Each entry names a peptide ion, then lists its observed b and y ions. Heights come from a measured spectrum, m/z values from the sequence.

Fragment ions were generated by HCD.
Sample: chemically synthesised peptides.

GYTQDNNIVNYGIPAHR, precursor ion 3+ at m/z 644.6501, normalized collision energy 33
175.119 120 y1
221.092 150 b2
240.638 200 y4++
312.178 50 y2
322.140 60 b3
383.215 50 y3
407.222 10 y7++
464.243 30 y8++
480.268 999 y4
513.778 20 y9++
593.352 60 y5
650.373 310 y6
741.876 20 y13++
793.311 20 b7
813.437 130 y7
856.429 20 y15++
906.395 20 b8
927.480 280 y8
1026.548 130 y9
1139.632 10 y10

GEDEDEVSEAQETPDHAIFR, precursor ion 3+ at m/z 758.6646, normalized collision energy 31
175.119 230 y1
187.071 509 b2
302.098 320 b3
322.187 240 y2
428.227 190 y7++
431.141 90 b4
435.271 120 y3
478.751 100 y8++
506.309 200 y4
543.272 30 y9++
546.168 70 b5
607.302 120 y10++
642.820 320 y11++
643.367 390 y5
675.210 60 b6
707.341 80 y12++
750.857 649 y13++
800.392 300 y14++
855.447 999 y7
864.913 130 y15++
922.427 140 y16++
956.495 470 y8
986.948 50 y17++
1044.461 90 y18++
1085.537 460 y9
1213.596 170 y10
1284.633 170 y11
1413.676 50 y12
1500.708 120 y13

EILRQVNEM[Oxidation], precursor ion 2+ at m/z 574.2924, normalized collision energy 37
166.053 999 y1
243.134 180 b2
295.096 110 y2
409.139 60 y3
512.319 310 b4
640.378 220 b5
739.446 160 b6
792.367 60 y6
853.489 300 b7
905.451 100 y7
982.532 120 b8

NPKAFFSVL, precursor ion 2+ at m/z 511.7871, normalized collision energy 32
132.102 939 y1
212.103 80 b2
231.170 340 y2
340.198 110 b3
353.190 30 b6++
396.706 60 b7++
411.235 210 b4
465.271 30 y4
558.303 210 b5
612.339 60 y5
705.372 280 b6
792.404 999 b7
811.471 20 y7
891.472 170 b8

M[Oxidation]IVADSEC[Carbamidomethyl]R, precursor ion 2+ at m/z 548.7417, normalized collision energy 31
175.119 40 y1
261.127 310 b2
335.150 110 y2
360.195 210 b3
464.192 20 y3
551.224 330 y4
666.251 210 y5
737.288 729 y6
836.357 999 y7
949.441 80 y8

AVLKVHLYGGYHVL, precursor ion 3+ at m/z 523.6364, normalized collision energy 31
132.102 40 y1
171.113 539 b2
231.170 230 y2
284.197 80 b3
324.713 240 b6++
368.229 160 y3
381.255 110 b7++
404.703 40 y7++
412.292 40 b4
462.787 70 b8++
511.360 90 b5
519.808 150 b10++
529.775 180 y9++
579.309 170 y10++
601.340 270 b11++
643.356 320 y11++
645.336 430 y6
648.419 599 b6
669.870 470 b12++
699.898 999 y12++
761.503 130 b7
808.399 490 y7
921.483 140 y8
1038.609 30 b10
1058.542 90 y9
1157.610 60 y10
1201.673 90 b11

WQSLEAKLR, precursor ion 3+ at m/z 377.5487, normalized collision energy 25
175.119 250 y1
208.653 83 y3++
244.171 833 y4++
288.203 541 y2
308.692 125 y5++
315.145 125 b2
365.235 250 y6++
408.751 999 y7++
416.298 416 y3
472.780 500 y8++
487.335 874 y4
616.378 666 y5
729.462 166 y6
816.494 83 y7

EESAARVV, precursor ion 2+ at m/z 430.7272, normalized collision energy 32
118.086 40 y1
217.155 40 y2
258.169 20 y5++
259.092 50 b2
301.685 20 y6++
373.256 170 y3
444.293 729 y4
515.330 400 y5
602.362 999 y6
731.405 60 y7